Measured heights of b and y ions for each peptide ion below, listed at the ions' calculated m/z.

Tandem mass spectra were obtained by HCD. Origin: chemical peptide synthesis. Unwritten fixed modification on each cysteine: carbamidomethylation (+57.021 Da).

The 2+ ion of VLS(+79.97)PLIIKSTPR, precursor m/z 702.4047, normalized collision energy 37
(175.119 10) y1
(213.160 7) b2
(272.172 11) y2
(351.219 3) y6++
(373.219 5) y3
(380.158 7) b3
(407.761 9) y7++
(460.251 30) y4
(464.303 7) y8++
(512.829 33) y9++
(588.346 49) y5
(590.295 4) b5
(596.328 1) y10++
(701.430 78) y6
(703.379 5) b6
(814.515 100) y7
(927.599 27) y8
(1024.651 35) y9

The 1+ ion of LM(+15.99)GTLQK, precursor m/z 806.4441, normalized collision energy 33
(147.113 15) y1
(261.127 62) b2
(275.171 84) y2
(318.148 16) b3
(388.255 77) y3
(419.196 55) b4
(489.303 30) y4
(532.280 19) b5
(546.325 100) y5
(693.360 24) y6

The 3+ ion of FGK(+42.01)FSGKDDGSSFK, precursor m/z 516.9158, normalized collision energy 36
(147.113 59) y1
(205.097 26) b2
(294.181 41) y2
(375.203 100) b3
(381.213 18) y3
(442.211 10) y8++
(468.245 5) y4
(470.722 20) y9++
(514.238 62) y10++
(522.271 3) b4
(525.267 62) y5
(587.772 75) y11++
(640.294 45) y6
(672.825 19) y12++
(701.336 87) y13++
(755.321 89) y7
(883.416 14) y8
(940.437 50) y9
(1027.469 87) y10
(1174.537 56) y11
(1255.559 3) b12

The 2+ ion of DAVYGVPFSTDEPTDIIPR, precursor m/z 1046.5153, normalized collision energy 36
(175.119 12) y1
(187.071 41) b2
(272.172 50) y2
(286.140 42) b3
(385.256 19) y3
(449.203 3) b4
(498.340 100) y4
(506.225 33) b5
(605.293 2) b6
(613.367 6) y5
(714.414 3) y6
(744.372 3) y13++
(811.467 68) y7
(940.510 57) y8
(1055.537 10) y9
(1156.584 11) y10
(1243.616 21) y11
(1390.685 8) y12
(1487.738 99) y13
(1586.806 2) y14
(1643.828 5) y15

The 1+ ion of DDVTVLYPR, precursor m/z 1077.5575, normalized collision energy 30
(175.119 5) y1
(272.172 23) y2
(330.130 6) b3
(431.177 16) b4
(435.235 6) y3
(530.246 18) b5
(548.319 5) y4
(643.330 15) b6
(847.504 100) y7
(962.531 36) y8

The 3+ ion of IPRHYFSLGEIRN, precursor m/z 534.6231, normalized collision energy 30
(133.061 25) y1
(211.144 3) b2
(252.656 5) b4++
(289.162 4) y2
(334.187 24) b5++
(367.245 3) b3
(402.246 30) y3
(407.722 21) b6++
(451.238 46) b7++
(468.251 3) y8++
(504.304 40) b4
(507.780 12) b8++
(531.289 12) y4
(536.290 5) b9++
(588.310 100) y5
(600.812 4) b10++
(667.367 23) b5
(696.363 6) y11++
(701.394 33) y6
(744.889 64) y12++
(788.426 61) y7
(814.436 6) b6
(901.468 9) b7
(935.495 12) y8

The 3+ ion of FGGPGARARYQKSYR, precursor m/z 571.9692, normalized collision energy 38
(175.119 100) y1
(205.097 73) b2
(262.119 27) b3
(338.182 12) y2
(422.719 6) y6++
(425.214 24) y3
(435.738 21) b9++
(500.770 6) y7++
(517.270 24) b10++
(536.288 30) y8++
(553.309 24) y4
(581.299 6) b11++
(643.331 6) b7
(645.347 18) b12++
(681.368 18) y5
(688.863 9) b13++
(726.895 6) y12++
(755.405 21) y13++
(770.394 21) b14++
(783.916 36) y14++
(844.431 24) y6

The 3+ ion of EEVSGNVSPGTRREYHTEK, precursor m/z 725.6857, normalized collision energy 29
(147.113 4) y1
(259.092 34) b2
(276.155 1) y2
(358.161 5) b3
(377.203 1) y3
(677.325 5) y5
(687.350 6) y11++
(730.866 15) y12++
(780.400 8) y13++
(837.421 10) y14++
(865.932 42) y15++
(899.927 2) b16++
(909.448 100) y16++
(958.982 57) y17++
(1014.972 8) b18++
(1023.504 6) y18++

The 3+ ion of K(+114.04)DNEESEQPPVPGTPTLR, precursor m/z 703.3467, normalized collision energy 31
(175.119 2) y1
(294.179 17) y5++
(358.172 2) b2
(371.216 21) y7++
(420.751 1) y8++
(469.277 2) y9++
(472.215 2) b3
(473.691 2) b7++
(486.303 8) y4
(517.803 100) y10++
(537.720 4) b8++
(586.247 4) b9++
(587.351 2) y5
(601.258 4) b4
(644.373 6) y6
(730.300 9) b5
(741.425 91) y7
(817.332 6) b6
(840.494 5) y8
(937.547 30) y9
(946.375 9) b7
(1034.599 22) y10
(1074.433 28) b8
(1367.607 2) b11